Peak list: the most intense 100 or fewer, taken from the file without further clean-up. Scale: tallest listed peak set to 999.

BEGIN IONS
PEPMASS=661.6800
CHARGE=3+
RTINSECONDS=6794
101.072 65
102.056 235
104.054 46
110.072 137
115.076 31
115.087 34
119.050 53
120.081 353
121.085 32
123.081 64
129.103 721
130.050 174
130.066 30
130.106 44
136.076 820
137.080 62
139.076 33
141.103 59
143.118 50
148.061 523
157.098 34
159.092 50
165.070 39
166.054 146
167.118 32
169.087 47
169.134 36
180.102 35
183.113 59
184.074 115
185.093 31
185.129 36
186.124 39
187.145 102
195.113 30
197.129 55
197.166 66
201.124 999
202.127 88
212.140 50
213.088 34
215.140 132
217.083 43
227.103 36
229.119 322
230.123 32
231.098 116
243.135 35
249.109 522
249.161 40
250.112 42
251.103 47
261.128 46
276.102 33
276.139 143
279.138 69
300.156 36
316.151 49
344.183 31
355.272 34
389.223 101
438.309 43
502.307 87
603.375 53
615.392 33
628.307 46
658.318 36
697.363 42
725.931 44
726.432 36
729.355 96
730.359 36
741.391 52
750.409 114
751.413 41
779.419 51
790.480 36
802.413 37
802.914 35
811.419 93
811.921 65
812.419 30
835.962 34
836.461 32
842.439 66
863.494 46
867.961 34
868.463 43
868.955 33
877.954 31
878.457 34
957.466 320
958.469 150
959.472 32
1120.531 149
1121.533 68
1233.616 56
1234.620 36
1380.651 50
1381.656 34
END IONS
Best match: DLAGRDLTDYLM[Oxidation]KILTE, probability 99%
Theoretical neutral mass: 1982.0030 Da; Matched intensity: 66%; Bonds covered: 12 of 16; Order taken from the database: D1-L2, G4-D6, K13-I14
Assignments: [(148.061, "y1 +E"), (249.109, "y2 +T"), (603.375, "y5 +KIL"), (750.409, "y6 +M[Oxidation]"), (863.494, "y7 +L"), (877.954, "y15^2"), (229.119, "b2 +DL"), (300.156, "b3 +A"), (628.307, "b6 +GRD"), (741.391, "b7 +L"), (842.439, "b8 +T"), (957.466, "b9 +D"), (1120.531, "b10 +Y"), (1233.616, "b11 +L"), (1380.651, "b12 +M[Oxidation]"), (811.419, "b14^2 +KI"), (867.961, "b15^2 +L"), (130.050, "y1-H2O"), (231.098, "y2-H2O"), (344.183, "y3-H2O"), (802.413, "b14-H2O^2"), (201.124, "a2"), (185.129, "internal LA"), (187.145, "internal LT-CO"), (197.129, "internal LT-H2O"), (215.140, "internal LT"), (217.083, "internal TD"), (261.128, "internal LM[Oxidation]"), (276.139, "internal M[Oxidation]K"), (355.272, "internal KIL"), (389.223, "internal LM[Oxidation]K"), (502.307, "internal LM[Oxidation]KI"), (102.056, "immonium E"), (104.054, "immonium M"), (136.076, "immonium Y"), (137.080, "immonium Y iso1"), (202.127, "a2 iso1"), (230.123, "b2 iso1"), (250.112, "y2 iso1"), (751.413, "y6 iso1"), (802.914, "b14-H2O^2 iso1"), (811.921, "b14^2 iso1"), (812.419, "b14^2 iso2"), (868.463, "b15^2 iso1"), (878.457, "y15^2 iso1"), (958.469, "b9 iso1"), (959.472, "b9 iso2"), (1121.533, "b10 iso1"), (1234.620, "b11 iso1"), (1381.656, "b12 iso1")]

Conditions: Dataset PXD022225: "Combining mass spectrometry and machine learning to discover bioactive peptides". The origin of the sample is Mus musculus. Sample conditions: material: brain; strain: C57BL/KS; genotype: Lepr db/+; health: lean control; time: age 15 weeks. The peptides were measured without protease digestion. Tandem mass spectra were obtained by HCD.